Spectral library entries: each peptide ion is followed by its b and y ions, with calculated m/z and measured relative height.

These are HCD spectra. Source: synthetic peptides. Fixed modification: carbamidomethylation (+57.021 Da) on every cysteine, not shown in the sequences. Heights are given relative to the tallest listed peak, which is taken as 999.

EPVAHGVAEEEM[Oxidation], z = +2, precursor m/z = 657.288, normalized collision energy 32
1148.522 [90] "b11"
1019.479 [130] "b10"
890.437 [120] "b9"
761.394 [80] "b8"
690.357 [80] "b7"
591.289 [50] "b6"
534.267 [80] "b5"
295.096 [110] "y2"
166.053 [999] "y1"

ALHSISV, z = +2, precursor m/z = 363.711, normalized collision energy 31
609.336 [160] "b6"
522.303 [110] "b5"
409.219 [699] "b4"
322.187 [859] "b3"
305.171 [50] "b6^2"
205.118 [619] "y2"
185.128 [30] "b2"
118.086 [999] "y1"

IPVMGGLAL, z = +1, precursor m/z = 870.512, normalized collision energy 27
757.428 [549] "y8"
739.417 [829] "b8"
668.380 [929] "b7"
561.307 [330] "y6"
555.296 [999] "b6"
498.274 [210] "b5"
441.253 [300] "b4"
310.213 [280] "b3"
211.144 [180] "b2"
203.139 [30] "y2"

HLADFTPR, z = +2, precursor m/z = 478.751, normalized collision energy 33
819.436 [569] "y7"
706.352 [999] "y6"
685.330 [20] "b6"
635.315 [130] "y5"
584.283 [50] "b5"
520.288 [450] "y4"
437.214 [60] "b4"
373.219 [20] "y3"
322.187 [20] "b3"
292.645 [30] "b5^2"
272.172 [70] "y2"
251.150 [509] "b2"
175.119 [40] "y1"

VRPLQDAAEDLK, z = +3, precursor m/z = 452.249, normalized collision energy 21
889.426 [26] "y8"
851.473 [26] "b8"
780.436 [78] "b7"
761.368 [973] "y7"
709.399 [350] "b6"
646.341 [363] "y6"
628.336 [65] "y11^2"
594.372 [182] "b5"
575.304 [999] "y5"
550.285 [130] "y10^2"
548.275 [26] "b10^2"
504.266 [363] "y4"
466.314 [467] "b4"
445.217 [26] "y8^2"
426.240 [78] "b8^2"
390.722 [363] "b7^2"
381.187 [65] "y7^2"
375.224 [143] "y3"
355.203 [441] "b6^2"
323.674 [104] "y6^2"
297.690 [584] "b5^2"
288.155 [78] "y5^2"
260.197 [221] "y2"
256.177 [298] "b2"
233.660 [26] "b4^2"
147.113 [52] "y1"